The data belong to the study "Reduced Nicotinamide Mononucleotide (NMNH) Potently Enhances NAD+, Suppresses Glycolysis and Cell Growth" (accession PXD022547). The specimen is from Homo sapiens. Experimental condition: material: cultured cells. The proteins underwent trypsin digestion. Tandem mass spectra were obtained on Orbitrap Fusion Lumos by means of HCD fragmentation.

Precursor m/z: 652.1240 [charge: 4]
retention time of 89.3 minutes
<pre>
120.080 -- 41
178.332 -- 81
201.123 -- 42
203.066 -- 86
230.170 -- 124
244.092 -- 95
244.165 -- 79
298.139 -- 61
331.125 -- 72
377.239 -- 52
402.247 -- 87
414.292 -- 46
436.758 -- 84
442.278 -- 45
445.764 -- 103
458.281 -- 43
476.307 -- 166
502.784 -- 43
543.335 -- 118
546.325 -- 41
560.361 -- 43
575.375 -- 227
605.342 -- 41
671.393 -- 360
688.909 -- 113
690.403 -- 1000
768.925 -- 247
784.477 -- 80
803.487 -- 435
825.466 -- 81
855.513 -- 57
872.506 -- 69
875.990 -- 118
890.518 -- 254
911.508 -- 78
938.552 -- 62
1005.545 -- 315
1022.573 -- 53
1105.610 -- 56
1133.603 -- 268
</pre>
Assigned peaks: 442.278 is y4; 605.342 is y5 +Y; 546.325 is y7²⁺ +K[+229.1629]E; 402.247 is y8³⁺ +L; 688.909 is y10²⁺ +AT; 768.925 is y11²⁺ +C[+57.0215]; 825.466 is y12²⁺ +L; 875.990 is y13²⁺ +T; 911.508 is y14²⁺ +A; 414.292 is b2 +[+229.1629]-LA; 543.335 is b3 +E; 671.393 is b4 +Q; 784.477 is b5 +I; 855.513 is b6 +A; 938.552 is b7-H2O; 230.170 is tag ion
Putative IDs:
1. [+229.1629]-LAEQIATLC[+57.0215]ATLK[+229.1629]EYPAVR | 0.99
Chemical formula: C111[13C]8H199N27[15N]2O33S
Precursor error: -1.8 ppm
Explained intensity: 31%
Bond coverage: 12 of 18
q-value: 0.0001
Protein match: Syntaxin-binding protein 1 (STXBP1, P61764)
Protein positions: 172-190
Precursor neutral mass: 2604.467 Da
Order not fixed by the main ion series: L1-A2, A10-T11, K13-E14, P16-R19